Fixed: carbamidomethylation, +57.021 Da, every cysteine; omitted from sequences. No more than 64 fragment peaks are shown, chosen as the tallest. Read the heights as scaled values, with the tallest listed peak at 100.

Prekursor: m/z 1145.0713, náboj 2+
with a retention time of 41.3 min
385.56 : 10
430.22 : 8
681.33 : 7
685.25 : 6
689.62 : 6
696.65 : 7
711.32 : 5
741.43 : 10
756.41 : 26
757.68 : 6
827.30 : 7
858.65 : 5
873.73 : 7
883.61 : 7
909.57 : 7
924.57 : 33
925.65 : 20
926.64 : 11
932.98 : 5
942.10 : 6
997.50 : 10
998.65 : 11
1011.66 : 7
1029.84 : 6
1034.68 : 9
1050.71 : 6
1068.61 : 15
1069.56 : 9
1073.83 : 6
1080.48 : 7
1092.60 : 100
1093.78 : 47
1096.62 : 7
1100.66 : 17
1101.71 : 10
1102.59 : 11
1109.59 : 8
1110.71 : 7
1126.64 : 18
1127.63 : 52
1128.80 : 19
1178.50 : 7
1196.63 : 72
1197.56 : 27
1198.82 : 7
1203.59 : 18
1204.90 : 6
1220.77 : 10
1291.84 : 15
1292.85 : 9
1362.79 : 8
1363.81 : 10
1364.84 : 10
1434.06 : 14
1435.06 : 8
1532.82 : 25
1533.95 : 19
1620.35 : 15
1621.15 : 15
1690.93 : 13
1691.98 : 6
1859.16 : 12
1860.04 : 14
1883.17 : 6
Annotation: 430.22 = y4, 756.41 = y7, 924.57 = y9, 1092.60 = y11, 1220.77 = y12, 1291.84 = y13, 1362.79 = y14, 1434.06 = y15, 1690.93 = y18, 1073.83 = y23^2, 997.50 = b12, 1068.61 = b13, 1196.63 = b14, 1532.82 = b18, 1859.16 = b21, 1203.59 = y12-17, 909.57 = b11-17, 1050.71 = b13-18, 1178.50 = b14-18, 925.65 = y9+i, 1069.56 = b13+i, 1093.78 = y11+i, 1197.56 = b14+i, 1292.85 = y13+i, 1435.06 = y15+i, 1533.95 = b18+i, 1691.98 = y18+i, 1860.04 = b21+i
Putative peptide: AAQQGAAAGEAAAQPAPAPTQPDAK isolated at M+1 (confidence 90%)
Chemical formula: C96H154N30O35 | Monoisotopic mass: 2287.1193 Da | Source protein: Polyribonucleotide nucleotidyltransferase (pnp, Q1DAM1) | Position in protein: 697-721 | Taxon: Myxococcus xanthus | Measured neutral mass: 2288.128 Da (M+1 peak) | Order not shown by the fragments: Q3-A7, A8-E10, P15-A16, P17-A18, P19-Q21, P22-K25

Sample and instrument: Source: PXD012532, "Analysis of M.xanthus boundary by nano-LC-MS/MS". The sample under study is from Myxococcus xanthus DK 1622. Conditions of this sample: strain: DK1622; material: colony cells from interaction zone; medium: CTT agar (1.5%); pairing: wild type with wild type (non-boundary); genotype: wild type. The enzyme used for digestion was trypsin. Spectra from LTQ Orbitrap Velos, fragmentation method CID. Expect fragment mass errors of up to 0.5 m/z.